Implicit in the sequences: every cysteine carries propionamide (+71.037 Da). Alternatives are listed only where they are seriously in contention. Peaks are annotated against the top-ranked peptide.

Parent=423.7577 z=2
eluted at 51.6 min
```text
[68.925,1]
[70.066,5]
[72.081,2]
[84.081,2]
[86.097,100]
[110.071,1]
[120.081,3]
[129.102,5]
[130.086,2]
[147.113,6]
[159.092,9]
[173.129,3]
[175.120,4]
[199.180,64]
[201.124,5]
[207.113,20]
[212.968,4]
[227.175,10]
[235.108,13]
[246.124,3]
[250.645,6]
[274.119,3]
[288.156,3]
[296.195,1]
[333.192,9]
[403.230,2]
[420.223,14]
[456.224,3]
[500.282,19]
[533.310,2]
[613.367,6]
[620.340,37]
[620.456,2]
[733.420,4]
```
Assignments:
mz,ion
147.113,y1
333.192,y2
420.223,y3
533.310,y4
620.340,y5
733.420,y6
227.175,b2
129.102,y1-H2O
130.086,y1-NH3
296.195,b3-H2O
199.180,a2
173.129,int IS-CO
201.124,int IS
246.124,int SW-CO
274.119,int SW
288.156,int SIS
84.081,imm. K-NH3
86.097,imm. L/I
159.092,imm. W
Peptide: LISISWK, probability 0.99
Modifications: none
Chemical formula: C41H67N9O10
Calculated monoisotopic mass: 845.5011 Da
Precursor error: -0.3 ppm
Explained intensity: 76%
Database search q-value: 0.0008
Protein: Sulfatase N-terminal domain-containing protein (LOC516494, A0ABI0NMJ8)
Measured neutral mass: 845.501 Da
Residues the ladder does not order: none

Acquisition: Species of origin: Bos taurus. The sample: strain: German Holstein; material: kidney cortex and medulla; medium: total mixed ration, 15% crude protein. The proteins had been digested by trypsin. For these measurements the instrument was Q Exactive HF.